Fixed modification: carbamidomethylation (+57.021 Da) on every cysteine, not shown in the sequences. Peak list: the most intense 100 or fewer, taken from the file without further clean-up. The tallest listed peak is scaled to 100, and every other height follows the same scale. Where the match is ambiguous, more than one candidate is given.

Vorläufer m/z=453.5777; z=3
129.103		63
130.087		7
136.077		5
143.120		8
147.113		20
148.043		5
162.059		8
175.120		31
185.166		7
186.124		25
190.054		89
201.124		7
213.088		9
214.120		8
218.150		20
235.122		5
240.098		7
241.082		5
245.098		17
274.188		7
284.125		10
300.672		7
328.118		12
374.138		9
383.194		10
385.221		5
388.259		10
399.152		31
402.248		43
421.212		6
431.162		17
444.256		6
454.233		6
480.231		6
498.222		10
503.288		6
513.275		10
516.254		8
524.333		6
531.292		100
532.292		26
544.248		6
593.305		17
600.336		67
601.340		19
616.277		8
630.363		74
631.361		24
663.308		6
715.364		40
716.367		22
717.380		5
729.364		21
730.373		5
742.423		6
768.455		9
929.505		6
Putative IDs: {"GKPM(+15.99)EGIVEQVR": "high, 99%"}
Calculated monoisotopic mass: 1357.7024 Da | Share of listed intensity explained: 41% | Cleavages seen: 8 of 11 | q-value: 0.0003 | Residues the ladder does not order: G1-K2, P3-M4, E5-G6
Ions assigned: 175.120 is y1, 186.124 is b2, 274.188 is y2, 374.138 is internal-PM(+15.99)E, 385.221 is y3-17, 402.248 is y3, 431.162 is internal-PM(+15.99)EG, 513.275 is y4-18, 531.292 is y4, 532.292 is y4 M+1, 544.248 is internal-PM(+15.99)EGI, 616.277 is b6, 630.363 is y5, 631.361 is y5 M+1, 729.364 is b7, 730.373 is b7 M+1, 929.505 is y8

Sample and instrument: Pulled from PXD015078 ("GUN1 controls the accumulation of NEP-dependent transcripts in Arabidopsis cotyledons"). Species: Arabidopsis thaliana. Conditions of this sample: strain: Col-0; genotype: wild type; material: seedlings (cotyledons); treatment: lincomycin; time: 6 days after sowing; extract: soluble protein fraction. The sample was digested using trypsin. Measurements were performed with Q Exactive as the instrument.